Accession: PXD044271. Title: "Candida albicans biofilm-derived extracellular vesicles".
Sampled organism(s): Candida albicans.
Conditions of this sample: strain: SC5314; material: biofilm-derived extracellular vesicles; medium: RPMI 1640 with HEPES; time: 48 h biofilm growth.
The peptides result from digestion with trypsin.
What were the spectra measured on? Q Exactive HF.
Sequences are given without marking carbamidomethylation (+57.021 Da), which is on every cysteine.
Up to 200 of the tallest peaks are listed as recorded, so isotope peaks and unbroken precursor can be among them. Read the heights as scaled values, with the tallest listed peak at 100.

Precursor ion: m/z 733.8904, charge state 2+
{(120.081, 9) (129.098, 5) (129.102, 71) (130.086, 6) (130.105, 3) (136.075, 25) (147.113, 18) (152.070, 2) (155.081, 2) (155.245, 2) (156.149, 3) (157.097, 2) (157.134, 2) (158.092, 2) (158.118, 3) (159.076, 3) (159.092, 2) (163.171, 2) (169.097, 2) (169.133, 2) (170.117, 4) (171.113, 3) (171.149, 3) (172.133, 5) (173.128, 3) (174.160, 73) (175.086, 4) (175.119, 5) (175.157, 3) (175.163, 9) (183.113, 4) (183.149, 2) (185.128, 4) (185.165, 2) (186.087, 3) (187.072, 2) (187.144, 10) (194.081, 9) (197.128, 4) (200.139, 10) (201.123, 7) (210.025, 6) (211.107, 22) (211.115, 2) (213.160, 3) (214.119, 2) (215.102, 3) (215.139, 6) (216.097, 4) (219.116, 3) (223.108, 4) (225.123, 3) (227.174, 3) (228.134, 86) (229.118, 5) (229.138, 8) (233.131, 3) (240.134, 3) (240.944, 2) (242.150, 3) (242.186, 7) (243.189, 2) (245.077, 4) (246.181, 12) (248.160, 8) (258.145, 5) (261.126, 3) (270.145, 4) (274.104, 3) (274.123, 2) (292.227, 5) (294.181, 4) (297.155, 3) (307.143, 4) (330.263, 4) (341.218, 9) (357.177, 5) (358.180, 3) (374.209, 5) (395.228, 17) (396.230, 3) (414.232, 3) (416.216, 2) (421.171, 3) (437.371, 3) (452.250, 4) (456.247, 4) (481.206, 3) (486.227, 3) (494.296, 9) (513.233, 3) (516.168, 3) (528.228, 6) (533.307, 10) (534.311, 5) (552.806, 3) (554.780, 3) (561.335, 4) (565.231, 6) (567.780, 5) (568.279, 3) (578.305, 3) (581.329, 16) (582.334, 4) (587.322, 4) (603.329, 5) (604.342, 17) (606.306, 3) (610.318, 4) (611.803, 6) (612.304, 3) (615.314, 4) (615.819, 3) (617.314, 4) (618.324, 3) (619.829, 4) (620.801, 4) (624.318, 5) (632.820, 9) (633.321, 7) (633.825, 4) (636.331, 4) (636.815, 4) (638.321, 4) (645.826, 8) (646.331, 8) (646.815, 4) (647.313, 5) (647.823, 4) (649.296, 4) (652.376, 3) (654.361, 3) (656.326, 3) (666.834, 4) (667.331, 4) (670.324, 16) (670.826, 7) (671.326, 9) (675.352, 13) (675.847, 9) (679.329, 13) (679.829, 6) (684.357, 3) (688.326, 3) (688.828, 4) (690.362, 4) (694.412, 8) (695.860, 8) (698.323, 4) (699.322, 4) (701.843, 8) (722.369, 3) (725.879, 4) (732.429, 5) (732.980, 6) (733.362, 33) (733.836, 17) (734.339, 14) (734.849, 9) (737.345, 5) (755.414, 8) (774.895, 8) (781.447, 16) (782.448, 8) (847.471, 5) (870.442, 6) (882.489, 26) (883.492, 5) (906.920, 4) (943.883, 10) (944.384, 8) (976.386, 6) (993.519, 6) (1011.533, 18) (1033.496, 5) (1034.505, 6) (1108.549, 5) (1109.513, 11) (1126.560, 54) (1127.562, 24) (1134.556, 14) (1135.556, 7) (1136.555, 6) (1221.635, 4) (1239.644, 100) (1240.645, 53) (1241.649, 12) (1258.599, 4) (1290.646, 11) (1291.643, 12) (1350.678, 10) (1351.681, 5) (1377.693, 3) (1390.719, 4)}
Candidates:
1. VQLDETSISVFTK | confident
Elemental formula: C65H107N15O23 | Calculated mass: 1465.7664 Da | Error: -0.1 ppm | Protein match: Uncharacterized protein (FOB64_006394, A0A8H6BRZ2) | Position in protein: 109-121 | Organism: Candida albicans | Measured neutral mass: 1465.766 Da | Residues the ladder does not order: none
Identified fragments:
immonium F: 120.081
y1-H2O: 129.102
y1-NH3: 130.086
y1-H2O iso1: 130.105
y1: 147.113
internal SI-CO: 173.128
internal SI-H2O: 183.113
a2: 200.139
internal SI: 201.123
b2-NH3: 211.107
b2: 228.134
internal LD: 229.118
b2 iso1: 229.138
internal QL: 242.150
internal DE: 245.077
y2: 248.160
b3: 341.218
internal QLD: 357.177
y3: 395.228
y3 iso1: 396.230
b4: 456.247
y4: 494.296
y10-H2O 2+: 554.780
y5: 581.329
y5 iso1: 582.334
y12-H2O 2+: 675.352
y12-H2O 2+ iso1: 675.847
y12 2+: 684.357
y6: 694.412
y7: 781.447
y7 iso1: 782.448
y8: 882.489
y8 iso1: 883.492
y9-H2O: 993.519
y9: 1011.533
y10-H2O: 1108.549
y10: 1126.560
y10 iso1: 1127.562
y11-H2O: 1221.635
y11: 1239.644
y11 iso1: 1240.645
y11 iso2: 1241.649
y12-NH3: 1350.678
y12-NH3 iso1: 1351.681